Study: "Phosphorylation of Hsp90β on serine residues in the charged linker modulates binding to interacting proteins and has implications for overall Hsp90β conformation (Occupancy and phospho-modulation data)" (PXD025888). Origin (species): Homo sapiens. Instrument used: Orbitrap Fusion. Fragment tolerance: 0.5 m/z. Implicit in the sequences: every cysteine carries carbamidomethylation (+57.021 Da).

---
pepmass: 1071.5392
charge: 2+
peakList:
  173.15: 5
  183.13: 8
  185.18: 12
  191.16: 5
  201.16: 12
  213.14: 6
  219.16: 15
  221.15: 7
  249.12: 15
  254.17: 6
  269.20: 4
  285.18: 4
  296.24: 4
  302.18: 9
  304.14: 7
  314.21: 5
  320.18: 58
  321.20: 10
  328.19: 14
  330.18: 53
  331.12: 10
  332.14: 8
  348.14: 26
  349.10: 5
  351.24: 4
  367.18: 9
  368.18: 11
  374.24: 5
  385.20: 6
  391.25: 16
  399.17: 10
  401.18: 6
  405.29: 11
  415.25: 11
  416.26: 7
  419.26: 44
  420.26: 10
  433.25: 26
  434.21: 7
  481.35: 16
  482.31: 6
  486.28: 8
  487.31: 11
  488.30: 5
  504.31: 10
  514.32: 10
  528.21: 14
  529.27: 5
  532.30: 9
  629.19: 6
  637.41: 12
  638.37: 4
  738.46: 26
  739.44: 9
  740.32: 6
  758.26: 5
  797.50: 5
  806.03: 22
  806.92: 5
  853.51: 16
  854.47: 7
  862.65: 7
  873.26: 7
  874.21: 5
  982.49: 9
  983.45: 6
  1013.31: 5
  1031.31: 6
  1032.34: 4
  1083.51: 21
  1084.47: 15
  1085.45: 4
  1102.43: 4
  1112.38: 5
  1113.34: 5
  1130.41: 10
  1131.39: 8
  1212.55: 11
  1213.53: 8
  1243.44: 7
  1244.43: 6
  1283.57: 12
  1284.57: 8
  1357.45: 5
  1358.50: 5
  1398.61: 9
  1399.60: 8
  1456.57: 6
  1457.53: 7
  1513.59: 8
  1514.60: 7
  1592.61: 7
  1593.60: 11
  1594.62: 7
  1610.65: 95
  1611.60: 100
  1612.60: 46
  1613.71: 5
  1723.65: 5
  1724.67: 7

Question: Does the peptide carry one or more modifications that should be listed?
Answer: Yes. Modification(s): a heavy SILAC label on K20.

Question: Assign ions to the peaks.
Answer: 173.15 -> a2; 183.13 -> b2-H2O; 201.16 -> b2; 254.17 -> y2; 320.18 -> a3; 330.18 -> b3-H2O; 348.14 -> b3; 351.24 -> y3-NH3; 368.18 -> y3; 391.25 -> a4; 401.18 -> b4-H2O; 419.26 -> b4; 420.26 -> b4 isotope; 481.35 -> y4; 482.31 -> y4 isotope; 504.31 -> a5; 514.32 -> b5-H2O; 532.30 -> b5; 637.41 -> y6; 638.37 -> y6 isotope; 738.46 -> y7; 739.44 -> y7 isotope; 806.03 -> y15++; 853.51 -> y8; 854.47 -> y8 isotope; 862.65 -> y16++; 982.49 -> y9; 983.45 -> y9 isotope; 1083.51 -> y10; 1084.47 -> y10 isotope; 1212.55 -> y11; 1213.53 -> y11 isotope; 1283.57 -> y12; 1284.57 -> y12 isotope; 1398.61 -> y13; 1399.60 -> y13 isotope; 1610.65 -> y15; 1611.60 -> y15 isotope

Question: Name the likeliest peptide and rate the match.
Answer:
- VTFALPDDAETEDTGVLNVK[Label:13C(6)15N(2)] [0.99]

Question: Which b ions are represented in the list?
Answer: b2, b3, b4 and b5.